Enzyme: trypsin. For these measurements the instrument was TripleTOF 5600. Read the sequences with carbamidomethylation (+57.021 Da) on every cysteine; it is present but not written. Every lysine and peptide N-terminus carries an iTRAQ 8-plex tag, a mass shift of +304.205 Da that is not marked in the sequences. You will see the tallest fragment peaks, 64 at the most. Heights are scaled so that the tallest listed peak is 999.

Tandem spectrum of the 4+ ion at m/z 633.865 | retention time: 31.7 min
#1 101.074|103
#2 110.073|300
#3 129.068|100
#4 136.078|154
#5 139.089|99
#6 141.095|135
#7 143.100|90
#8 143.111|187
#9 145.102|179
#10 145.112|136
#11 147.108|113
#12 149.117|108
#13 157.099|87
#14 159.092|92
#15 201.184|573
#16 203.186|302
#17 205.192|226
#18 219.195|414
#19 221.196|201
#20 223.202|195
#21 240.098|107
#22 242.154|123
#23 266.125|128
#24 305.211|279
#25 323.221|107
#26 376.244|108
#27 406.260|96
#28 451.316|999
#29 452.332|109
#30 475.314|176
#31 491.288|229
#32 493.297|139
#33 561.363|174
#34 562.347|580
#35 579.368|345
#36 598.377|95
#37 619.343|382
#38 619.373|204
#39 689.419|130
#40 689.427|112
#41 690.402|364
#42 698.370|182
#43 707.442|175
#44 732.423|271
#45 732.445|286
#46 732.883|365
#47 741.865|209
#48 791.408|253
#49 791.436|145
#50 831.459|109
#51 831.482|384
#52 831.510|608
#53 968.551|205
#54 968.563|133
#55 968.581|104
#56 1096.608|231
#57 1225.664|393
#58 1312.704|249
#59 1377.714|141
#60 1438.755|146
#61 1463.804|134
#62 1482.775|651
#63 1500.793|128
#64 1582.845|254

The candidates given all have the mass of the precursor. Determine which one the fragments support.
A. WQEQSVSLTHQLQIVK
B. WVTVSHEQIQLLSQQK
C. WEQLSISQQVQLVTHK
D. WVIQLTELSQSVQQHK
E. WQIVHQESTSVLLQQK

Candidate E: WQIVHQESTSVLLQQK. Match counts for b and y ions: 4 for A, 4 for B, 3 for C, 3 for D and 12 for E.

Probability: 99%
Fragment assignments:
y1+	451.316
y2+	579.368
y3+	707.442
b1+	491.288
b2+	619.343
b3+	732.445
b4+	831.510
b5+	968.563
b6+	1096.608
b7+	1225.664
b8+	1312.704
b10+	1500.793
y2-H2O+	561.363
y2-NH3+	562.347
y3-H2O+	689.427
y3-NH3+	690.402
b9-H2O++	698.370
b10-H2O+	1482.775
b11-NH3+	1582.845
b11-H2O++	791.408
b14-H2O++	968.551
int(HQ)	266.125
Imm-H	110.073
Imm-W	159.092
tag ion	305.211